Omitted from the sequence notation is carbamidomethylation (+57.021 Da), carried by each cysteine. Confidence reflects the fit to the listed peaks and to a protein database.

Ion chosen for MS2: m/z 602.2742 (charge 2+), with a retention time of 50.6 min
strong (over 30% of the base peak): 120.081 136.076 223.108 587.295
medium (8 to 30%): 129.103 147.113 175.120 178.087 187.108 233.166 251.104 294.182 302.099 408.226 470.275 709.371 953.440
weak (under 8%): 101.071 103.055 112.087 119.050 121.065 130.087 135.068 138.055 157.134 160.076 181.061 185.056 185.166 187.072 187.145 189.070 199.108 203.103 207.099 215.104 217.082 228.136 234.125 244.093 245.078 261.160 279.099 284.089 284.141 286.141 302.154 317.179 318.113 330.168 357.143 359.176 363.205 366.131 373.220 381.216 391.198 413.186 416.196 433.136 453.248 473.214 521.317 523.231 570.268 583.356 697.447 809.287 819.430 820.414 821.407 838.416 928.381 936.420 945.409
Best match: SYDEGMLNFK
Confidence in the match: secure, 99%
Alternatives: none close
Modifications: none
Protein match: HDOD domain-containing protein (HMPREF9195_00909, A0AA87TF59)
Protein positions: 92-101
Measured neutral mass: 1202.534 Da
Order not shown by the fragments: S1-Y2, G5-L7
Peak identities: 147.11 (y1), 294.18 (y2), 408.23 (y3), 709.37 (y6), 838.42 (y7), 953.44 (y8), 251.10 (b2), 366.13 (b3), 129.10 (y1-H2O), 130.09 (y1-NH3), 391.20 (y3-NH3), 936.42 (y8-NH3), 223.11 (a2), 187.07 (internal-EG), 189.07 (internal-GM), 217.08 (internal-DE-CO), 228.14 (internal-LN), 245.08 (internal-DE), 279.10 (internal-YD), 284.09 (internal-DEG-H2O), 302.10 (internal-DEG), 302.15 (internal-GML), 318.11 (internal-EGM), 359.18 (internal-MLN), 416.20 (internal-GMLN), 120.08 (Imm-F), 136.08 (Imm-Y)

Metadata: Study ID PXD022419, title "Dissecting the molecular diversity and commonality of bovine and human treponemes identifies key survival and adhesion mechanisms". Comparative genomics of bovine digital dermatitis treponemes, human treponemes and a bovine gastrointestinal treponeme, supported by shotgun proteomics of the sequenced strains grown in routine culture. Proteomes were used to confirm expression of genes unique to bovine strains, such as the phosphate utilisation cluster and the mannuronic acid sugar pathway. Sample details: organism: Treponema sp. T19; material: cell pellet. Enzymatic digestion was performed using trypsin. Instrument: Q Exactive.